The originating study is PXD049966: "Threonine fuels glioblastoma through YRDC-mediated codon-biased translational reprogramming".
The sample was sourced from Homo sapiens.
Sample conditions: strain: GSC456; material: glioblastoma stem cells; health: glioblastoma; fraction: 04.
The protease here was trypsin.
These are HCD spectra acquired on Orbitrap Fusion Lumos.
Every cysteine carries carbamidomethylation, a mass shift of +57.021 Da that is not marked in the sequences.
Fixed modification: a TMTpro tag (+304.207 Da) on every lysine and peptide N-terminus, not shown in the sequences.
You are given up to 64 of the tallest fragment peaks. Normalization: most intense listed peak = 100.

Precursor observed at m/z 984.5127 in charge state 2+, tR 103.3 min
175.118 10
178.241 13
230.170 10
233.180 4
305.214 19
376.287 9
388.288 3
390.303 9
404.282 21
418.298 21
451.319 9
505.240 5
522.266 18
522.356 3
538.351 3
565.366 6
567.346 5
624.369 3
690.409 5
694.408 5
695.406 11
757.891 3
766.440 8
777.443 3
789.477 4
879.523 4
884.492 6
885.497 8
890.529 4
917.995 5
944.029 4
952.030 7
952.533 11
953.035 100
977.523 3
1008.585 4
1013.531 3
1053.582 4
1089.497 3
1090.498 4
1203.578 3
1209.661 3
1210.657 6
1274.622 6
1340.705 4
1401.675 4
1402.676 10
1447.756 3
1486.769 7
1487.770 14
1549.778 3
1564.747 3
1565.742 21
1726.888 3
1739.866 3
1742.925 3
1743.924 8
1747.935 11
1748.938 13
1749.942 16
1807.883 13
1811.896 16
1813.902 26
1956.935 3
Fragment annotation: {"175.118": "y1", "522.266": "y4", "1089.497": "y8", "1401.675": "y12", "1564.747": "y13", "404.282": "b1", "567.346": "b2", "624.369": "b3", "695.406": "b4", "766.440": "b5", "879.523": "b6", "505.240": "y4-NH3", "376.287": "a1", "305.214": "intact tag", "1090.498": "y8 13C"}
Likeliest peptide: VYGAAIQFYEPYSR (99%)
Chemical formula: C87[13C]7H135N19[15N]2O25 | Calculated mass: 1967.0114 Da | Precursor error: -0.3 ppm | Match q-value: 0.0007 | From protein: DENN domain-containing protein 4C (DENND4C, Q5VZ89) | Organism: Homo sapiens | Neutral mass: 1967.011 Da